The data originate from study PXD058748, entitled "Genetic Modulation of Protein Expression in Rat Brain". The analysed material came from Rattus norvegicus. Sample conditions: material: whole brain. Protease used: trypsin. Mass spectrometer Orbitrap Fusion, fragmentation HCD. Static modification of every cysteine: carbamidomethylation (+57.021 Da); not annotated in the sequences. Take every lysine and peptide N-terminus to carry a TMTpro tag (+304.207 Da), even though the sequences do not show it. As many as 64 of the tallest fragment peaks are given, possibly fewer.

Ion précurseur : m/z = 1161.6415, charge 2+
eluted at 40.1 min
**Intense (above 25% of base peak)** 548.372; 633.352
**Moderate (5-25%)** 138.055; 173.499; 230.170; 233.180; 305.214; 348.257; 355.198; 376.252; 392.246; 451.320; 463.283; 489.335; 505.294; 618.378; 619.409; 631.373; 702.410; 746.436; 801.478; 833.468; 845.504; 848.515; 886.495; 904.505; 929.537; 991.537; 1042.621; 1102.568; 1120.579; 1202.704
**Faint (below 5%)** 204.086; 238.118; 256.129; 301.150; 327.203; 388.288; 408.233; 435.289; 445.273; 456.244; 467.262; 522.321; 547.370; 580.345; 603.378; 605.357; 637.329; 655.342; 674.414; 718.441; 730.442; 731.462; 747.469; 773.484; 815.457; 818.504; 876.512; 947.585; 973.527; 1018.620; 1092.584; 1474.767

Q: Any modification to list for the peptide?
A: No modification to report.

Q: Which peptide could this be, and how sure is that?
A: AEQLSASEPSAVTQAPK, confident

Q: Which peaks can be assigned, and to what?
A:
internal-PSA-H2O 238.118
internal-PSA 256.129
internal-TQA 301.150
intact tag 305.214
a(1) 348.257
internal-PSAV 355.198
b(1) 376.252
y(1) 451.320
internal-PSAVT 456.244
b(2) 505.294
y(2) 548.372
a(3) 605.357
y(3) 619.409
b(3) 633.352
a(4) 718.441
y(4)-NH3 730.442
b(4) 746.436
y(4) 747.469
b(5)-H2O 815.457
b(5) 833.468
y(5) 848.515
a(6) 876.512
b(6)-H2O 886.495
b(6) 904.505
y(6) 947.585
b(7)-H2O 973.527
b(7) 991.537
y(7) 1018.620
a(8) 1092.584
b(8)-H2O 1102.568
b(8) 1120.579
y(9) 1202.704
b(12) 1474.767

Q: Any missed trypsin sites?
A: Zero missed sites.

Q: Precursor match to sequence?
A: The calculated m/z equals 1161.6435; accordingly, the error equals -1.7 ppm.

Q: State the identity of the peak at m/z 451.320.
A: m/z 451.320 is identified as y(1), representing the last residue (K), charge 1+.

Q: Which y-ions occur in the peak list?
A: y1, y2, y3, y4, y5, y6, y7 and y9.